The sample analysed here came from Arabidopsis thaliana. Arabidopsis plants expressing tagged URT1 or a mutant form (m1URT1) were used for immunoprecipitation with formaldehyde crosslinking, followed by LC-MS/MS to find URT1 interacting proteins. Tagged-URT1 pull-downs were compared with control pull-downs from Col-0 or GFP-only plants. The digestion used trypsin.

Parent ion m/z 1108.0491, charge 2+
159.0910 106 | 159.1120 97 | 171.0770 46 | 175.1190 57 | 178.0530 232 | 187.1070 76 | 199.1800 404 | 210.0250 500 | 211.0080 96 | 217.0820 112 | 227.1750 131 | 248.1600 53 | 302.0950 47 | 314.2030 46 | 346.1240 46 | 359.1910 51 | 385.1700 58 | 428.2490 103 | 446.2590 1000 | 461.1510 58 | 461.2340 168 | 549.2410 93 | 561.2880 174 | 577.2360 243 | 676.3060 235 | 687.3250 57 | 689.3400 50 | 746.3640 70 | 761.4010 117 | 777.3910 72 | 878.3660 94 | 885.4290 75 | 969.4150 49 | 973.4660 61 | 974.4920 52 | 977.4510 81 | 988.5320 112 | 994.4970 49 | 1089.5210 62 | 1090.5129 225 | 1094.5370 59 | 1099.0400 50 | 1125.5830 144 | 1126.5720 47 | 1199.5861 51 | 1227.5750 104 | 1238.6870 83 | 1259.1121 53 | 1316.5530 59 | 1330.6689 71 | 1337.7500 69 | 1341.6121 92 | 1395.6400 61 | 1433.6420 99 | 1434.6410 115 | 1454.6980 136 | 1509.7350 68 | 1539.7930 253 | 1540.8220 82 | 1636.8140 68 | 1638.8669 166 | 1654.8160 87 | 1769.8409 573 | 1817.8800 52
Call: (+42.01)-ANPDHVSDVLHNLSIDPTTK
Conf.: 99%
Modified residues: acetylation on the N-terminus
Chemical formula: C95H151N27O34
Monoisotopic mass: 2214.0917 Da
Precursor error: -3.6 ppm
Matched intensity: 57%
Backbone bonds with an ion: 12 of 19
Precursor neutral mass: 2214.084 Da
Fragment annotation:
446.26  y4
1769.84  b16
1539.79  y14
577.24  b5
676.31  b6
1090.51  b10
561.29  y5
1638.87  y15
1125.58  y10
1454.70  b13
761.40  y7
988.53  y9
1227.58  b11
428.25  y4-H2O
159.11  internal VS-CO
878.37  b8
549.24  a5
1341.61  b12
1654.82  b15
1238.69  y11
187.11  internal VS
885.43  b16++
1337.75  y12
1636.81  b15-H2O
248.16  y2
1199.59  a11
1099.04  parent-H2O++
994.50  y18++